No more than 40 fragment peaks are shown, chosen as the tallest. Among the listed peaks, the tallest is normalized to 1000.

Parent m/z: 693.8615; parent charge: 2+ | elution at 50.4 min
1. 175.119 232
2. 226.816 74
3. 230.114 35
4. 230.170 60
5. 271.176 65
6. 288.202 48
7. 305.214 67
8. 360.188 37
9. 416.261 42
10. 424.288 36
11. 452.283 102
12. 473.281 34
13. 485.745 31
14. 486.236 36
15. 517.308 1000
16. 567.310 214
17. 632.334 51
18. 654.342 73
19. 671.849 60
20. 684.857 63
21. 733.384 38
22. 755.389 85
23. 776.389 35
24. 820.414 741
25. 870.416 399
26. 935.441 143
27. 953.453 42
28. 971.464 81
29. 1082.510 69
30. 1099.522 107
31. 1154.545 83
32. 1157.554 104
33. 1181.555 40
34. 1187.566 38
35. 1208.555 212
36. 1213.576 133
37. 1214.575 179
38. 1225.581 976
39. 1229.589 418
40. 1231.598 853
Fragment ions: y1 +R = 175.119 | y2 +L = 288.202 | y3 +Q = 416.261 | y4 +T = 517.308 | y5 +D = 632.334 | y6 +T = 733.384 | y7 +S = 820.414 | y8 +D = 935.441 | b1 +[TMTpro]-F = 452.283 | b2 +D = 567.310 | b3 +S = 654.342 | b4 +T = 755.389 | b5 +D = 870.416 | b6 +T = 971.464 | b7 +Q = 1099.522 | y2-NH3 = 271.176 | b6-H2O = 953.453 | a1 = 424.288 | precursor-H2O²⁺ = 684.857 | internal-TQ = 230.114 | cleaved tag = 305.214
Best match: [TMTpro]-FDSTDTQLR
P(correct): 99%
Modifications: a TMTpro tag on the N-terminus; Formula: C53[13C]7H96N14[15N]2O21; Cleavages seen: 8 of 8; Observed mass: 1385.708 Da

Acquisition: Protease for the digest: trypsin. Mass spectrometer used: Orbitrap Fusion Lumos.